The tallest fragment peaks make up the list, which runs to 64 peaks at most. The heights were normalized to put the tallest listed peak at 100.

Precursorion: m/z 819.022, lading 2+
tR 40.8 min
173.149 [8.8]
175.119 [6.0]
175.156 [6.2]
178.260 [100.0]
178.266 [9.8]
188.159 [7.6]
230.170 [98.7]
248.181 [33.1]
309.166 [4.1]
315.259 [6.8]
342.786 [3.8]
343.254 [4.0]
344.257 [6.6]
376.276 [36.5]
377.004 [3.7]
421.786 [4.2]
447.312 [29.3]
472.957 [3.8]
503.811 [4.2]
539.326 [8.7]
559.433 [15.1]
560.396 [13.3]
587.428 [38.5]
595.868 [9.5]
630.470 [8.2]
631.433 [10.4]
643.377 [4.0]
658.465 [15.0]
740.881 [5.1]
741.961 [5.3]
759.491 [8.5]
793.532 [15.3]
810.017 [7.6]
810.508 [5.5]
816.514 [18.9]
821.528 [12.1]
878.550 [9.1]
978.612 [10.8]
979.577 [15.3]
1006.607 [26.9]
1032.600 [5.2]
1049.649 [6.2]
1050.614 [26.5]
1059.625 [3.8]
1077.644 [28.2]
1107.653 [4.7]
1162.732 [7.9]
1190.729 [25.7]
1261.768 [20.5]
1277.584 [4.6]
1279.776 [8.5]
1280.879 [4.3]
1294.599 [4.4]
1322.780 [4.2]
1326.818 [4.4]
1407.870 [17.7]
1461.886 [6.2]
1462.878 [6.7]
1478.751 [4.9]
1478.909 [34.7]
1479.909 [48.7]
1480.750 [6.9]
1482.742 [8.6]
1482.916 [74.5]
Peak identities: 376.276 = y1, 447.312 = y2, 560.396 = y3, 631.433 = y4, 759.491 = y5, 816.514 = y6, 979.577 = y7, 1050.614 = y8, 587.428 = b1, 658.465 = b2, 821.528 = b3, 878.550 = b4, 1006.607 = b5, 503.811 = b5^2, 1077.644 = b6, 539.326 = b6^2, 1190.729 = b7, 595.868 = b7^2, 1261.768 = b8, 1059.625 = b6-H2O, 559.433 = a1, 630.470 = a2, 793.532 = a3, 978.612 = a5, 1049.649 = a6, 1162.732 = a7, 810.017 = parent-H2O^2, 810.508 = parent-NH3^2, 230.170 = intact tag
Possible peptides:
- [+229.1629]-K[+229.1629]AYGQALAK[+229.1629] [almost certain, 99%]
Mods: a TMT 6/10/11-plex tag on the N-terminus, a TMT 6/10/11-plex tag on K1 and a TMT 6/10/11-plex tag on K9; Elemental formula: C67[13C]12H132N15[15N]3O18; Theoretical neutral mass: 1636.0281 Da; Matched intensity: 53%; Source protein: Transketolase (Tkt, G3GUU5); Position in protein: 319-327; Precursor neutral mass: 1636.029 Da; Order not fixed by the main ion series: none

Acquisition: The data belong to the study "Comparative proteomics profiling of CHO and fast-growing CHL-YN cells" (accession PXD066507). Biological source: Cricetulus griseus. The study compares the proteomes of antibody-producing Chinese hamster lung (CHL-YN) cells, antibody-producing CHO-K1 cells and Chinese hamster lung tissue. The aim is to find which features of the fast-growing CHL-YN host come from the tissue and which are unique to the cell line. Biological triplicates of each group were TMT10plex-labelled, pooled and fractionated into 24 fractions, so each run holds all groups. Experimental condition: tmt channels: CHO-K1-IgG cells, CHL-YN-IgG cells, lung tissue (triplicates); fraction: 23. The digestion used trypsin. Run on Orbitrap Fusion Lumos, fragmented with HCD.